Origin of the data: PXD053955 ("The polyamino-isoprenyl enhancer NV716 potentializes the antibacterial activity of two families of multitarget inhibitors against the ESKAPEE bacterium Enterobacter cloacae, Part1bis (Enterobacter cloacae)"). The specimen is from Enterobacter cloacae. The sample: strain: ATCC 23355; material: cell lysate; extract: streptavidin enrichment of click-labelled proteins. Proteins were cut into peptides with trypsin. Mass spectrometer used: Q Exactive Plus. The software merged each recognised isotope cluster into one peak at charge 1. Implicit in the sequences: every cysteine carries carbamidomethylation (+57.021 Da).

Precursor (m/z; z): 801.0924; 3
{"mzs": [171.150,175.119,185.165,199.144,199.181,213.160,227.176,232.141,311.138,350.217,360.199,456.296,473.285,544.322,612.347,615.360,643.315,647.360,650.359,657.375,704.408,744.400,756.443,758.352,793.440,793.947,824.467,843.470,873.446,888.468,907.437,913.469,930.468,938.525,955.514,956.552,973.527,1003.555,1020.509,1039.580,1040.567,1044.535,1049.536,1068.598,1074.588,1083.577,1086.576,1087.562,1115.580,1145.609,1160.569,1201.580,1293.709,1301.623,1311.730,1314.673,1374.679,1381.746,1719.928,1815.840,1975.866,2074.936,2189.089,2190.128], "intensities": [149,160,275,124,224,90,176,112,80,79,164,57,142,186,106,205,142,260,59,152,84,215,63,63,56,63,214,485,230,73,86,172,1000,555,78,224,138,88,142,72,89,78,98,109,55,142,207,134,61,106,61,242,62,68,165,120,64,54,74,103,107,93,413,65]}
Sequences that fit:
#1 VIHQDDAQIASALTPHLTMLAR	0.90
Molecular formula: C104H173N31O32S
Theoretical neutral mass: 2400.2584 Da
Precursor mass error: -1.2 ppm
Matched intensity: 25%
Backbone bonds with an ion: 9 of 21
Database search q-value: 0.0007
Precursor neutral mass: 2400.255 Da
Identified fragments: 175.119 [y1+], 185.165 [a2+], 213.160 [b2+], 350.217 [b3+], 612.347 [y11++], 647.360 [y12-NH3++], 704.408 [y6+], 907.437 [b8+], 938.525 [y8+], 1020.509 [b9+], 1039.580 [y9+], 1160.569 [b11-H2O+], 1293.709 [y12-NH3+], 1381.746 [y13+], 2189.089 [y20+]